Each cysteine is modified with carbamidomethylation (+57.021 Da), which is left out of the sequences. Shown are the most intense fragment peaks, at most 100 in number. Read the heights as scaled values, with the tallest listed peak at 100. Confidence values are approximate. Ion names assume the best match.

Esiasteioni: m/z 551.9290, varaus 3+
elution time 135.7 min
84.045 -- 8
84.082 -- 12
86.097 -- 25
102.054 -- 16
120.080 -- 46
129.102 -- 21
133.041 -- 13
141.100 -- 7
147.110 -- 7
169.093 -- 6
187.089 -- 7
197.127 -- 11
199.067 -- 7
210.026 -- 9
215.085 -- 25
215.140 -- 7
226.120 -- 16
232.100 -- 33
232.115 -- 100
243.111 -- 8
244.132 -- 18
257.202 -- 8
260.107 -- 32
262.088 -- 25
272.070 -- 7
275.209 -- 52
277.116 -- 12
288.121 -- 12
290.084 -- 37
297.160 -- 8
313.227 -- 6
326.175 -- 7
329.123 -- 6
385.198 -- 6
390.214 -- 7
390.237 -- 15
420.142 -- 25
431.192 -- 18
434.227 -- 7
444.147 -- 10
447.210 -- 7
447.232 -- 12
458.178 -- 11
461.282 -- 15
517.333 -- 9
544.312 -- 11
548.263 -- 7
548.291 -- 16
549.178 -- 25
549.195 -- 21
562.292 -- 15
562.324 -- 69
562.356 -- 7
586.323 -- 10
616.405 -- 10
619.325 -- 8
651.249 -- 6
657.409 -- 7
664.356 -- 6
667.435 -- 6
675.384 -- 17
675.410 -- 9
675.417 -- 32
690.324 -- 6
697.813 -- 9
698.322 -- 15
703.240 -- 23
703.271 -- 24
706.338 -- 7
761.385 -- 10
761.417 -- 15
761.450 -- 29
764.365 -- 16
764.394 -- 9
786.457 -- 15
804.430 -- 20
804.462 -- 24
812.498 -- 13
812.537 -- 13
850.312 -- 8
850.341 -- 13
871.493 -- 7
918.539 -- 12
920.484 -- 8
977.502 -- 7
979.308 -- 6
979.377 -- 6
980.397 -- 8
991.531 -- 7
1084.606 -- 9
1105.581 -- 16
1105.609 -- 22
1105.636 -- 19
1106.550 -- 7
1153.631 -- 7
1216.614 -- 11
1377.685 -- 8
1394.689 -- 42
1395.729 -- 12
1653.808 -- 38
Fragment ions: y1 (147.110) | y2 (275.209) | y3 (390.237) | y4 (461.282) | y5 (562.324) | y6 (675.410) | y7 (804.462) | y10 (1105.581) | y12 (1394.689) | y12 2+ (697.813) | b2 (260.107) | b3 (420.142) | b4 (549.178) | b6 (703.240) | b7 (850.312) | b8 (979.377) | y1-H2O (129.102) | y2-H2O (257.202) | y5-H2O (544.312) | y6-H2O (657.409) | y7-H2O (786.457) | y9-NH3 (991.531) | y11-H2O (1216.614) | y12-NH3 (1377.685) | a1 (133.041) | a2 (232.115) | internal TAD (288.121) | internal EPGF (431.192) | internal GFEL (447.232) | Imm-E-H2O (84.045) | Imm-K-NH3 (84.082) | Imm-L/I (86.097) | Imm-E (102.054) | Imm-F (120.080) | y12 2+ isotope (698.322)
Proposed peptide: CVCEPGFELTADKK (confident)
Calculated monoisotopic mass: 1652.7538 Da | Precursor error: +6.8 ppm | Matched intensity: 47% | Bonds covered: 11 of 13 | Order taken from the database: C1-V2, P5-G6

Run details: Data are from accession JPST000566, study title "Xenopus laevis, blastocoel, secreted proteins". This sample is of Xenopus laevis origin. Enzyme used for proteolysis: trypsin.